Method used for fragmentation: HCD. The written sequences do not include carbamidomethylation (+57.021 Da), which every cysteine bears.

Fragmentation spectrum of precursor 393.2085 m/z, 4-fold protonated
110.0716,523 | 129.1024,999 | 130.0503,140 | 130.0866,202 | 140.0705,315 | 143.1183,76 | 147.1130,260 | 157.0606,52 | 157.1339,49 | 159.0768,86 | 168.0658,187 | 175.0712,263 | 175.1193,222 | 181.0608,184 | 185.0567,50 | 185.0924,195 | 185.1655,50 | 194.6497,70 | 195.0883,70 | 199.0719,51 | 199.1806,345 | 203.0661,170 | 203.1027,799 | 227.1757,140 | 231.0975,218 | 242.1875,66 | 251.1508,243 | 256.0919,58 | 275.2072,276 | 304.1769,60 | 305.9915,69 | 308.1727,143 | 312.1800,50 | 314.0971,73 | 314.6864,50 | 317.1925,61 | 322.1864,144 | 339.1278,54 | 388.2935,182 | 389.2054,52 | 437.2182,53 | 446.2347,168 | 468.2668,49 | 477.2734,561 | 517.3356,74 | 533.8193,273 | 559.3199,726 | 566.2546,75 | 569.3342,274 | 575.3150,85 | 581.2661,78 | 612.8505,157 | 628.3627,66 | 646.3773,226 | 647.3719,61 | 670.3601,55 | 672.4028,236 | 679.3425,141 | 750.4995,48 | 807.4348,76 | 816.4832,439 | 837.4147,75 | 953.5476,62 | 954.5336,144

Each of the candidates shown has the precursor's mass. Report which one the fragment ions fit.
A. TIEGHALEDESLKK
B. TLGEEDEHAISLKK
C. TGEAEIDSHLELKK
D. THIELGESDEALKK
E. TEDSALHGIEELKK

It is E, TEDSALHGIEELKK.

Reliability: firm
Ion assignments: {"129.10": "y1-H2O", "203.10": "a2", "477.27": "y8++", "110.07": "immonium H", "816.48": "y7", "275.21": "y2", "569.33": "y10++", "533.82": "y9++", "175.07": "internal-DS-CO", "147.11": "y1", "251.15": "internal-LH", "646.38": "y5", "231.10": "b2", "130.09": "y1-NH3", "388.29": "y3", "203.07": "internal-DS", "612.85": "y11++", "322.19": "internal-ALH", "308.17": "internal-LHG", "159.08": "internal-SA", "517.34": "y4", "194.65": "y3++", "195.09": "internal-HG", "242.19": "internal-LK", "628.36": "y5-H2O", "953.55": "y8", "670.36": "y12++", "314.69": "y5-H2O++", "185.06": "internal-DS-H2O", "468.27": "y8-H2O++"}